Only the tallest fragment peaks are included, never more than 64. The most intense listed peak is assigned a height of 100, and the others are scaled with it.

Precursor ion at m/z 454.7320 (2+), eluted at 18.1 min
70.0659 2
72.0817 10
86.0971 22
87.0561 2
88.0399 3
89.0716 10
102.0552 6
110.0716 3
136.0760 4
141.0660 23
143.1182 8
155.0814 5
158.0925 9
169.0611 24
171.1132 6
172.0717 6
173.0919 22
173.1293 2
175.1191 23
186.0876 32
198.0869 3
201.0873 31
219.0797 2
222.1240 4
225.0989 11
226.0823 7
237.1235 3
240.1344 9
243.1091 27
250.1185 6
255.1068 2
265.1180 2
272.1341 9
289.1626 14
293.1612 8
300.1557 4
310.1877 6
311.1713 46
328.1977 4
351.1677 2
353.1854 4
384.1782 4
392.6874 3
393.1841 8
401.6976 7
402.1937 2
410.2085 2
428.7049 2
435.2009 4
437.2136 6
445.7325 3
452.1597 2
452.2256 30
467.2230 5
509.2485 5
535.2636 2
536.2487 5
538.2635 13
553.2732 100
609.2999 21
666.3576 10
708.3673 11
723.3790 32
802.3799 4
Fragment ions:
y1 175.1191
y2 289.1626
y3 452.2256
y4 553.2732
y5 666.3576
y6 723.3790
b2 186.0876
b3 243.1091
y2-NH3 272.1341
y3-NH3 435.2009
y4-H2O 535.2636
y4-NH3 536.2487
y6-H2O^2 353.1854
y7-H2O^2 410.2085
b2-NH3 169.0611
b3-H2O 225.0989
b3-NH3 226.0823
a2 158.0925
p-H2O^2 445.7325
internal GL-CO 143.1182
internal GL 171.1132
internal NG 172.0717
internal TY-CO 237.1235
internal TY 265.1180
imm(L/I) 86.0971
imm(N) 87.0561
imm(Y) 136.0760
ID: ANGLTYNR, firm
Modifications: none
Calculated mass: 907.4512 Da
Protein match: Large ribosomal subunit protein bL20 (rplT, Q0RFA0)
Residues: 71-78
Species: Frankia alni
Further peaks fit a co-eluting peptide: AEVAAYER, charge 2, m/z 454.73; its peaks: b2 201.0873, b3 300.1557, y3 467.2230, y4 538.2635, y5 609.2999, y6 708.3673

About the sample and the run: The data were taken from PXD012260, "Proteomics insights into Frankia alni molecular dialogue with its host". The sample originates from Frankia alni ACN14a. Experimental condition: strain: ACN14a. The enzyme used for digestion was trypsin. Spectrometer: Q Exactive.